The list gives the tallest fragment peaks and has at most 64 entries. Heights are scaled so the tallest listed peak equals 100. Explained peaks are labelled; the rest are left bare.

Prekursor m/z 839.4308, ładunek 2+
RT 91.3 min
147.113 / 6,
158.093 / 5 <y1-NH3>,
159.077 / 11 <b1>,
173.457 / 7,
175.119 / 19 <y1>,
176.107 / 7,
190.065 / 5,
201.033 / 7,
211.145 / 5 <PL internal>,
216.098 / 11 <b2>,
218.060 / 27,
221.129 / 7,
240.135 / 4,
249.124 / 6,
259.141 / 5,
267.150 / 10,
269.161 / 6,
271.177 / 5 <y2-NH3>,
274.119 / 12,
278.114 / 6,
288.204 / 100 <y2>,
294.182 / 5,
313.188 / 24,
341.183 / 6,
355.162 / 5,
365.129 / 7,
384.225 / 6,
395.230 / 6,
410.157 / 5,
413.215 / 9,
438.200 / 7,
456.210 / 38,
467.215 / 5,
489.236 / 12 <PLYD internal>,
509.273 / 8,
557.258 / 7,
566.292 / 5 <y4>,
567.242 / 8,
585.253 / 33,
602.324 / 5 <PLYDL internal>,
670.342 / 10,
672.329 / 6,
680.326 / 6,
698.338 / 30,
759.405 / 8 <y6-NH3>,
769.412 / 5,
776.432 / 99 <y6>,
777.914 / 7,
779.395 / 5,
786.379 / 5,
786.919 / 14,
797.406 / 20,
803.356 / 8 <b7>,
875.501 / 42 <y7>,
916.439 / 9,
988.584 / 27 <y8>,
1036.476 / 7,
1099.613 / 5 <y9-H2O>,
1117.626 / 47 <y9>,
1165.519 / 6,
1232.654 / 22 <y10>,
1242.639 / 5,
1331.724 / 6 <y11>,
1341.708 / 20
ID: [Carbamidomethyl]-TGMVDEIVPLYDLR
Estimated confidence: 75%
Other candidates: TGM[Carbamidomethyl]VDEIVPLYDLR (5%)
Same sequence; the site is what is uncertain.
Source protein: Glutaconyl-CoA decarboxylase subunit alpha (gcdA, D5RC23)
Location: 533-546
Protein's organism: Fusobacterium nucleatum
Observed mass: 1676.847 Da

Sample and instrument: The biological material was derived from Fusobacterium nucleatum subsp. nucleatum ATCC 23726. Sample details: strain: ATCC 23726; material: cells; genome: NZ_CP028109.1. Cleavage enzyme: trypsin. Fragment spectra were generated by HCD and measured on Orbitrap Fusion.